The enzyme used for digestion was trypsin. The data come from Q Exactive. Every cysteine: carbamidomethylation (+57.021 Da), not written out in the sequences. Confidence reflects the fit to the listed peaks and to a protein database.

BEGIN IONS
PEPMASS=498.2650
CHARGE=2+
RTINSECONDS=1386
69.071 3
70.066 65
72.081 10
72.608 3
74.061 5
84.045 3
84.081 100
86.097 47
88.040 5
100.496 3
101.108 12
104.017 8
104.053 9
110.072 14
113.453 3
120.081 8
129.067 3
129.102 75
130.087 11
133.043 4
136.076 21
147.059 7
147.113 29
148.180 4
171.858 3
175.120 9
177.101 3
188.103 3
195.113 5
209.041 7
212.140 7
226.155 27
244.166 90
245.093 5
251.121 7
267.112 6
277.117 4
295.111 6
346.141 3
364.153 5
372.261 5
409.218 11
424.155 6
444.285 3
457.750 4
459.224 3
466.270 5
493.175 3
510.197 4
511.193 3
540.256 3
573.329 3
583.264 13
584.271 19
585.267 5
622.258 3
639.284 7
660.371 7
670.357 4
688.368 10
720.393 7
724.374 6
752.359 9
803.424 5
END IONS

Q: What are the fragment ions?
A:
y1	147.113
y2	244.166
y4	444.285
y5	573.329
y6	720.393
b5	639.284
b6	752.359
y1-H2O	129.102
y1-NH3	130.087
y2-H2O	226.155
b2-CH4SO	212.140
b5-NH3	622.258
b6-CH4SO	688.368
a1	101.108
a6	724.374
parent-CH4SO^2+	466.270
int. FES-H2O	346.141
int. FES	364.153
int. M(ox)FE	424.155
imm. P	70.066
imm. E-H2O	84.045
imm. K-NH3	84.081
imm. L/I	86.097
imm. M	104.053
imm. F	120.081

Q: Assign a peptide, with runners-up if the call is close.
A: KM(ox)FESIPK
Estimated confidence: 99%

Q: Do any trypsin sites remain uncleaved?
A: 1, located after K1.

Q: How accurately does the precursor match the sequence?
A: That is an error of -0.3 ppm, since the calculated m/z is 498.2652.

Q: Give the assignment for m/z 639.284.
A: At m/z 639.284 the ion is b5, which denotes the first 5 residues (KMFES), charge 1+.